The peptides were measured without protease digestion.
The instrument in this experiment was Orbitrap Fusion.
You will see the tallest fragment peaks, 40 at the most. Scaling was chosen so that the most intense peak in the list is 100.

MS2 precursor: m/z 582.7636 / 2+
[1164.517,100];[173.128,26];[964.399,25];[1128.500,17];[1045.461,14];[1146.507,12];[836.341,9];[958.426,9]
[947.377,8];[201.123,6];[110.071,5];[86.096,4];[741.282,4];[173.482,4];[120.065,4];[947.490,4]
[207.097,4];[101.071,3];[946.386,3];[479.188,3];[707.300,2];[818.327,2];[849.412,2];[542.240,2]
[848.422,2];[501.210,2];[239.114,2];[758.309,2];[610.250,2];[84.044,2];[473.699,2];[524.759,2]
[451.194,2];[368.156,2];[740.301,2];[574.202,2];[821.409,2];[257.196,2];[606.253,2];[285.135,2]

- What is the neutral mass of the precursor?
  1163.513 Da [(m/z − 1.00728) × 2].

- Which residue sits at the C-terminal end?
  Residue: threonine (T).

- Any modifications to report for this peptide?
  None to report.

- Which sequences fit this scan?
  1) SLQETHFDST, very strong

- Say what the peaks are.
  * 120.065 = y1
* 207.097 = y2
* 606.253 = y5
* 707.300 = y6
* 836.341 = y7
* 964.399 = y8
* 201.123 = b2
* 958.426 = b8
* 1045.461 = b9
* 818.327 = y7-H2O
* 946.386 = y8-H2O
* 947.377 = y8-NH3
* 473.699 = y8-H2O^2
* 542.240 = b5-NH3
* 173.128 = a2
* 1164.517 = precursor
* 239.114 = int(TH)
* 285.135 = int(HF)
* 368.156 = int(ETH)
* 501.210 = int(THFD)
* 84.044 = imm. E-H2O
* 86.096 = imm. L/I
* 101.071 = imm. Q
* 110.071 = imm. H

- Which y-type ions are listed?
  y1, y2, y5, y6, y7 and y8.

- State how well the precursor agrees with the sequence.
  Calculation gives m/z 582.7620, hence an error of +2.7 ppm.